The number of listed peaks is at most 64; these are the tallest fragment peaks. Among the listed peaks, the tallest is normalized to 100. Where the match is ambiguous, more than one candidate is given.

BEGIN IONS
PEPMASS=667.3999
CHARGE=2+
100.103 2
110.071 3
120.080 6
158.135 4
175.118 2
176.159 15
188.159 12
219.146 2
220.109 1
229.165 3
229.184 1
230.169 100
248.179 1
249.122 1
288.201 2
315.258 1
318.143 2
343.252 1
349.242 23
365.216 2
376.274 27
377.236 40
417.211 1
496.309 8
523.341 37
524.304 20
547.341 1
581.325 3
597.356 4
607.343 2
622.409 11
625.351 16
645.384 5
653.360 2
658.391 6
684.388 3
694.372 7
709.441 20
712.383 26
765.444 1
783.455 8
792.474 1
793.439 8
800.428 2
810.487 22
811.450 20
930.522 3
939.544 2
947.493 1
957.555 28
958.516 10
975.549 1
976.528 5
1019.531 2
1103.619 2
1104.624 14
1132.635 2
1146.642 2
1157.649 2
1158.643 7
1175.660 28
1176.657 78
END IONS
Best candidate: (tmt)-FFTSVFK(tmt), firm
Modifications: a TMT 6/10/11-plex tag on the N-terminus and a TMT 6/10/11-plex tag on K7; Molecular formula: C61[13C]8H102N10[15N]2O14; Calculated monoisotopic mass: 1332.7848 Da; Precursor mass error: +0.4 ppm; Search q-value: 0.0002
Peak assignments: 120.080 is F immonium, 230.169 is intact tag, 249.122 is int(FT), 349.242 is a1, 376.274 is y1, 377.236 is b1, 496.309 is a2, 523.341 is y2, 524.304 is b2, 597.356 is a3, 607.343 is b3-18, 622.409 is y3, 625.351 is b3, 658.391 is precursor-18(2+), 684.388 is a4, 694.372 is b4-18, 709.441 is y4, 712.383 is b4, 783.455 is a5, 792.474 is y5-18, 793.439 is b5-18, 810.487 is y5, 811.450 is b5, 930.522 is a6, 939.544 is y6-18, 957.555 is y6, 958.516 is b6

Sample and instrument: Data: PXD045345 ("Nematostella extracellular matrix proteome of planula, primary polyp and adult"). The sample comes from Nematostella vectensis. Recorded for this sample: material: decellularized mesoglea (extracellular matrix). Enzymatic digestion was performed using trypsin. The measurements were made on Q Exactive.